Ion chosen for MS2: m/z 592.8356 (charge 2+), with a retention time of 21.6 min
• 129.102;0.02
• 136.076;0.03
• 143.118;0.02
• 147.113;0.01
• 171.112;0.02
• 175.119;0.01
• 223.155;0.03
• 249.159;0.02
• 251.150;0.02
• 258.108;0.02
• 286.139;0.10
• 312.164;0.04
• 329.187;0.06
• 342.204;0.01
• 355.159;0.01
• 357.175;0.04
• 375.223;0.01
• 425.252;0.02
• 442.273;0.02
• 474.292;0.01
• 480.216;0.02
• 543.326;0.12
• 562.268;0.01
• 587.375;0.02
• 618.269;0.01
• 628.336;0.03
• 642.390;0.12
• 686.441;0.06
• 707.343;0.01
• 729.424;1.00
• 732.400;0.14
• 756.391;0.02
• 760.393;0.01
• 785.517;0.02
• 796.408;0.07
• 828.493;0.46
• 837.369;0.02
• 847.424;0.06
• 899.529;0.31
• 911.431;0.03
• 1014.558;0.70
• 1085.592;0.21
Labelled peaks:
* 175.119 = y(1)+
* 442.273 = y(4)+
* 543.326 = y(5)+
* 642.390 = y(6)+
* 729.424 = y(7)+
* 828.493 = y(8)+
* 899.529 = y(9)+
* 1014.558 = y(10)+
* 1085.592 = y(11)+
* 171.112 = b(2)+
* 286.139 = b(3)+
* 357.175 = b(4)+
* 312.164 = y(3)-NH3+
* 425.252 = y(4)-NH3+
* 143.118 = a(2)+
* 258.108 = int. ADA
Suggested sequence: VADAVSVTLGPR (confidence 0.99)
PTMs: none
Molecular formula: C51H89N15O17
Calculated mass: 1183.6561 Da
Cleavages seen: 9 of 11
Stretches of unproven order: L9-P11

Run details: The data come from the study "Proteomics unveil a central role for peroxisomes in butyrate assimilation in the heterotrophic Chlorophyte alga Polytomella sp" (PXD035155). The sample analysed here came from Polytomella sp. SAG 198.80. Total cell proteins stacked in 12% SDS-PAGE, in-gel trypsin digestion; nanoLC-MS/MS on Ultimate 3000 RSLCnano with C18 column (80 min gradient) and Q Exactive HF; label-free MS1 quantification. Sample details: strain: SAG 198.80; material: cells; medium: HAP medium with acetate (1 gC/L); time: exponential growth phase. Cleaved with trypsin. Instrument: Q Exactive HF.